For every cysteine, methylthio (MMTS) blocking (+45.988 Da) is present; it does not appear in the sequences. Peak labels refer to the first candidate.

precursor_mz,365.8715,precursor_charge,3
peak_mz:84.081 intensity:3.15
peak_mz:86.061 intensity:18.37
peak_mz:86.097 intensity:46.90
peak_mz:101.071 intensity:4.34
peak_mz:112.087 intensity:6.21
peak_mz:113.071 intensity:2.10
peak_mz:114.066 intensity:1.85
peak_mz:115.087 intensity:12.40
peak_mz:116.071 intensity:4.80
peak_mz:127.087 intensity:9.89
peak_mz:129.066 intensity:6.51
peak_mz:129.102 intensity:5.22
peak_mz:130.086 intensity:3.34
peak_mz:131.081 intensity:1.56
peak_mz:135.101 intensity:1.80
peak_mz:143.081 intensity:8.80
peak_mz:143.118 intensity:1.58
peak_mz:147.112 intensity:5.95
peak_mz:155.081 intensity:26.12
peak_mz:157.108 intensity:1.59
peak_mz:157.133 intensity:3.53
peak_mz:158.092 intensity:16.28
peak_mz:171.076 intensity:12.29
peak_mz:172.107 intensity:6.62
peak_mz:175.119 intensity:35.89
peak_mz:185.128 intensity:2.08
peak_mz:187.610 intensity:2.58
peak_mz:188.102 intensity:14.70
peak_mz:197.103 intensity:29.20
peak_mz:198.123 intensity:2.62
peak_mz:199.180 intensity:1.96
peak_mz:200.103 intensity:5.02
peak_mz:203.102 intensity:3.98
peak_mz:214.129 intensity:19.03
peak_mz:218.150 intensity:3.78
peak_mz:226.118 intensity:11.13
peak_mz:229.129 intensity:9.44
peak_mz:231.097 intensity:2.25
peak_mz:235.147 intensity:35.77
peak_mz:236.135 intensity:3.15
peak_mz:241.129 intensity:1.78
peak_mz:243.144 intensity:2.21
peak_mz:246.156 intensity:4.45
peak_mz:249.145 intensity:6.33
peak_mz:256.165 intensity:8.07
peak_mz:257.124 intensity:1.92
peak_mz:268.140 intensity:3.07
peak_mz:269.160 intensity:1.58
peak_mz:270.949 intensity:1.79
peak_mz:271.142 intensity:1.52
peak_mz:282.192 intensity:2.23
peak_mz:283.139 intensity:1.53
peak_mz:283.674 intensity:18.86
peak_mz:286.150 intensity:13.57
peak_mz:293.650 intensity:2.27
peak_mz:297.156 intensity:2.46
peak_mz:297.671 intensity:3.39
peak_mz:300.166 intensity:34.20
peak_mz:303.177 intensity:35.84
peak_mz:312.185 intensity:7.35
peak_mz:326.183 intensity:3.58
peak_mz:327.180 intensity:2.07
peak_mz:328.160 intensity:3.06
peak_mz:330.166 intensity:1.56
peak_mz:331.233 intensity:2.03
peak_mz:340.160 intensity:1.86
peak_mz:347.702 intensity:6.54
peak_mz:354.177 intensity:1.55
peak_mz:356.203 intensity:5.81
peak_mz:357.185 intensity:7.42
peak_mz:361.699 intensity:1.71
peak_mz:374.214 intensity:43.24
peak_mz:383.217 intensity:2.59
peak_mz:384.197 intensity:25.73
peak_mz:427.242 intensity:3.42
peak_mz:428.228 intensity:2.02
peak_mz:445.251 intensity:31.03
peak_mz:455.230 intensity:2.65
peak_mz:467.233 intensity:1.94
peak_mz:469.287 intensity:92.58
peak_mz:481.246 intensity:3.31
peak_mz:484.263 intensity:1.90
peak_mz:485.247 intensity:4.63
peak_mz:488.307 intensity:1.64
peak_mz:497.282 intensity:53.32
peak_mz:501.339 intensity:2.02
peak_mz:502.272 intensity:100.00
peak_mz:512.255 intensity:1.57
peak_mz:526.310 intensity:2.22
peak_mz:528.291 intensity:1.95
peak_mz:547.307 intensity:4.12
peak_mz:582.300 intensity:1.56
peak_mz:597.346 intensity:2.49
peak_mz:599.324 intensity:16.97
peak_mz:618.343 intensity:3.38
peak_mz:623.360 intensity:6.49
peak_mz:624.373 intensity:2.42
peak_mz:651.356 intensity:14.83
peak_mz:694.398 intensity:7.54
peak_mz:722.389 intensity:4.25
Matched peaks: y_1 (175.119) | y_2 (246.156) | y_3 (303.177) | y_4 (374.214) | y_4^2 (187.610) | y_5 (445.251) | y_6 (502.272) | y_7 (599.324) | y_7^2 (300.166) | b_2 (214.129) | b_3 (327.180) | b_4 (384.197) | b_5 (497.282) | b_5^2 (249.145) | b_6^2 (297.671) | b_7 (651.356) | b_7^2 (326.183) | b_8 (722.389) | b_8^2 (361.699) | y_1-18 (157.108) | y_1-17 (158.092) | y_2-17 (229.129) | y_3-17 (286.150) | y_4-18 (356.203) | y_4-17 (357.185) | y_5-17 (428.228) | y_6-17 (485.247) | y_7-17 (582.300) | b_2-17 (197.103) | a_5 (469.287) | a_7 (623.360) | a_8 (694.398) | int(GA-28) (101.071) | int(AA-28) (115.087) | int(PG-28) (127.087) | int(GA) (129.066) | int(AA) (143.081) | int(PG) (155.081) | int(P[Oxidation]G) (171.076) | int(GAA) (200.103) | int(PGA) (226.118) | int(GAAG) (257.124) | int(AAGA) (271.142) | int(PGAA) (297.156) | int(PGAAG) (354.177) | imm(L/I) (86.097) | imm(R-17) (112.087)
ID: GRP[Oxidation]GLPGAAGAR (90%)
Mods: oxidation on P3 | Backbone bonds with an ion: 10 of 11 | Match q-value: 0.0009 | From protein: Collagen alpha-1(III) chain (COL3A1, P02461) | Measured neutral mass: 1094.593 Da

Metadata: Taxon: Homo sapiens. Sample conditions: material: nuclear extract of leukemia cells; treatment: IgG control pull-down; extract: BRD4 immunopurification, on-bead digest. Proteolysis: trypsin. Acquired on Q Exactive with HCD.